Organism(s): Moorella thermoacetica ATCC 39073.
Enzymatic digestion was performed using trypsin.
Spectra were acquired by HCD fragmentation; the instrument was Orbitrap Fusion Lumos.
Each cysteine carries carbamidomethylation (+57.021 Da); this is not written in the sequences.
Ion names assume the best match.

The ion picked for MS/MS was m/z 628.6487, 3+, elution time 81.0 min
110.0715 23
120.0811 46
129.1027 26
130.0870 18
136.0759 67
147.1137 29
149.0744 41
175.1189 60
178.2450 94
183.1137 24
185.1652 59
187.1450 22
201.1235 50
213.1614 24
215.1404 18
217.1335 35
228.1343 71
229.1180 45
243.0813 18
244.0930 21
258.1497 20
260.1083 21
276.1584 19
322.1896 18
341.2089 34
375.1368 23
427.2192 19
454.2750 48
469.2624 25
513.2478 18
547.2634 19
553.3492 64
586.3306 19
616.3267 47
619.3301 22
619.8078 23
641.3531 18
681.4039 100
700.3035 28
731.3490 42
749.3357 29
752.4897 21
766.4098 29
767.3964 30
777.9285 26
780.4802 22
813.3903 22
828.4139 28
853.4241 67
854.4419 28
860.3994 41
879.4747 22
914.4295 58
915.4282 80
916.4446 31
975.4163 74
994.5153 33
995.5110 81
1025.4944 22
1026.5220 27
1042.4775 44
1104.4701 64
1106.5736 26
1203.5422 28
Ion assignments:
175.1189	y1+
322.1896	y2+
469.2624	y3+
616.3267	y4+
731.3490	y5+
860.3994	y6+
975.4163	y7+
1104.4701	y8+
1203.5422	y9+
454.2750	b4+
553.3492	b5+
681.4039	b6+
341.2089	b6++
780.4802	b7+
120.0811	F immonium
Candidate: TRPVVQVEDEDFFFR (confidence 99%)
Modified residues: none | Elemental formula: C86H126N22O26 | Theoretical neutral mass: 1882.9214 Da | Explained intensity: 30% | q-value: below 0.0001 | Observed mass: 1882.924 Da